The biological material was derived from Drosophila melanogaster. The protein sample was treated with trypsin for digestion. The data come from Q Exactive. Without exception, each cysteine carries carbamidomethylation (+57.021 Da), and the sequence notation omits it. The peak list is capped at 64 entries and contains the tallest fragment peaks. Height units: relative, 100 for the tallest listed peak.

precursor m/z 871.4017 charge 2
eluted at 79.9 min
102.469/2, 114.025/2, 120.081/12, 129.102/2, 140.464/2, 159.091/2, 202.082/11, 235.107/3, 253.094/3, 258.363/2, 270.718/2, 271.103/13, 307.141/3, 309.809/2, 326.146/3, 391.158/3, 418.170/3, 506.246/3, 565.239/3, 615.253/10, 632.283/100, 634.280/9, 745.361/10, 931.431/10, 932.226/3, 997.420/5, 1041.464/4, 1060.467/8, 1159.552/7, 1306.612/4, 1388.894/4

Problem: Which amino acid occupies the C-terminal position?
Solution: Lysine, written K.

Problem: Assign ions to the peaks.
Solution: 120.081 = imm(F), 129.102 = y1-H2O, 159.091 = imm(W), 202.082 = b2, 235.107 = SF internal, 271.103 = b3-H2O, 307.141 = y2, 326.146 = PNN internal, 418.170 = b4-H2O, 565.239 = b5-H2O, 615.253 = y5-NH3, 632.283 = y5, 745.361 = y6, 931.431 = y7, 997.420 = b8, 1060.467 = y8, 1159.552 = y9, 1306.612 = y10

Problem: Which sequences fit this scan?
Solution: {"NSSFFVEWIPNNCK": 0.99}

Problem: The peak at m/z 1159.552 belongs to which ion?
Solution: m/z 1159.552: y9, the last 9 residues (VEWIPNNCK), charge 1+.